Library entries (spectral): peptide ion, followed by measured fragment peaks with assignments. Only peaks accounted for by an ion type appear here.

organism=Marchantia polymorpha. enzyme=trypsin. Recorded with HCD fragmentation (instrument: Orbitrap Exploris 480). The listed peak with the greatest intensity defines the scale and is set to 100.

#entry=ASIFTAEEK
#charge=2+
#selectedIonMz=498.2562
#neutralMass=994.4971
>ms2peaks
mz 120.081; h 29; annotation imm F
mz 129.102; h 63; annotation y1-H2O
mz 130.086; h 19; annotation y1-NH3
mz 131.081; h 22; annotation a2
mz 141.066; h 13; annotation b2-H2O
mz 147.113; h 30; annotation y1
mz 159.076; h 42; annotation b2
mz 254.150; h 23; annotation b3-H2O
mz 258.144; h 27; annotation y2-H2O
mz 276.155; h 31; annotation y2
mz 387.187; h 16; annotation y3-H2O
mz 405.197; h 12; annotation y3
mz 476.234; h 25; annotation y4
mz 577.282; h 57; annotation y5
mz 706.339; h 16; annotation y6-H2O
mz 724.350; h 100; annotation y6
mz 837.434; h 22; annotation y7
mz 924.465; h 11; annotation y8
Certainty: confident

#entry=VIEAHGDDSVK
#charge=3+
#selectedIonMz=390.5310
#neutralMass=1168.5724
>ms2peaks
mz 129.102; h 60; annotation y1-H2O
mz 130.086; h 84; annotation y1-NH3
mz 147.112; h 100; annotation y1
mz 185.164; h 84; annotation a2
mz 195.087; h 8; annotation int HG
mz 209.103; h 18; annotation int AH
mz 213.159; h 11; annotation b2
mz 215.138; h 33; annotation int IE-CO
mz 243.133; h 30; annotation int IE
mz 246.181; h 7; annotation y2
mz 310.113; h 7; annotation int HGD
mz 320.135; h 18; annotation int EAH-H2O
mz 333.212; h 12; annotation y3
mz 338.146; h 18; annotation int EAH
mz 379.176; h 83; annotation y7++
mz 414.695; h 17; annotation y8++
mz 425.139; h 15; annotation int HGDD
mz 448.239; h 18; annotation y4
mz 470.209; h 46; annotation y9-H2O++
mz 479.217; h 20; annotation y9++
mz 535.757; h 24; annotation y10++
mz 620.288; h 80; annotation y6
mz 757.346; h 25; annotation y7
mz 828.384; h 32; annotation y8
mz 957.433; h 10; annotation y9
Certainty: confident

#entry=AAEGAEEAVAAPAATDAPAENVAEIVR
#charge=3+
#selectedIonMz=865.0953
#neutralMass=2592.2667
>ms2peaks
mz 141.102; h 15; annotation int AP-CO
mz 143.081; h 7; annotation b2
mz 169.097; h 29; annotation int AP
mz 175.118; h 17; annotation y1
mz 201.086; h 5; annotation int AE
mz 240.134; h 17; annotation int AAP
mz 258.109; h 6; annotation int AEG
mz 274.187; h 5; annotation y2
mz 288.119; h 6; annotation int ATD
mz 298.140; h 6; annotation int PAE
mz 387.271; h 7; annotation y3
mz 400.181; h 5; annotation b5
mz 456.208; h 19; annotation int PAATD
mz 516.313; h 7; annotation y4
mz 527.249; h 12; annotation int PAATDA
mz 529.224; h 7; annotation b6
mz 549.301; h 23; annotation y10++
mz 587.351; h 16; annotation y5
mz 658.267; h 10; annotation b7
mz 686.417; h 6; annotation y6
mz 729.303; h 19; annotation b8
mz 800.462; h 20; annotation y7
mz 812.422; h 5; annotation y16++
mz 828.372; h 16; annotation b9
mz 899.407; h 20; annotation b10
mz 929.503; h 18; annotation y8
mz 970.447; h 18; annotation b11
mz 1000.540; h 19; annotation y9
mz 1080.571; h 7; annotation y10-NH3
mz 1097.593; h 100; annotation y10
mz 1168.627; h 22; annotation y11
mz 1283.648; h 13; annotation y12
mz 1384.692; h 11; annotation y13
mz 1455.738; h 6; annotation y14
Certainty: confident

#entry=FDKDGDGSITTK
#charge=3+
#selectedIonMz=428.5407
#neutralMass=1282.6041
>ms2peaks
mz 120.081; h 100; annotation imm F
mz 129.102; h 31; annotation y1-H2O
mz 130.086; h 10; annotation y1-NH3
mz 145.060; h 2; annotation int GS
mz 147.113; h 17; annotation y1
mz 173.055; h 1; annotation int DG
mz 175.108; h 3; annotation y3++
mz 203.102; h 2; annotation int TT
mz 230.150; h 4; annotation y2-H2O
mz 235.107; h 3; annotation a2
mz 244.129; h 4; annotation int DK
mz 248.160; h 14; annotation y2
mz 263.102; h 2; annotation b2
mz 331.196; h 2; annotation y3-H2O
mz 349.207; h 24; annotation y3
mz 359.155; h 4; annotation int DKD
mz 416.177; h 3; annotation int DKDG
mz 444.281; h 1; annotation y4-H2O
mz 462.291; h 7; annotation y4
mz 502.255; h 1; annotation y10-H2O++
mz 506.222; h 1; annotation b4
mz 511.260; h 3; annotation y10++
mz 549.324; h 3; annotation y5
mz 559.768; h 2; annotation y11-H2O++
mz 563.245; h 2; annotation b5
mz 568.773; h 5; annotation y11++
mz 588.331; h 1; annotation y6-H2O
mz 606.344; h 7; annotation y6
mz 678.272; h 1; annotation b6
mz 721.372; h 2; annotation y7
mz 735.293; h 2; annotation b7
mz 760.386; h 1; annotation y8-H2O
mz 778.392; h 6; annotation y8
mz 804.315; h 3; annotation b8-H2O
mz 822.325; h 2; annotation b8
mz 875.409; h 4; annotation y9-H2O
mz 893.419; h 11; annotation y9
Certainty: confident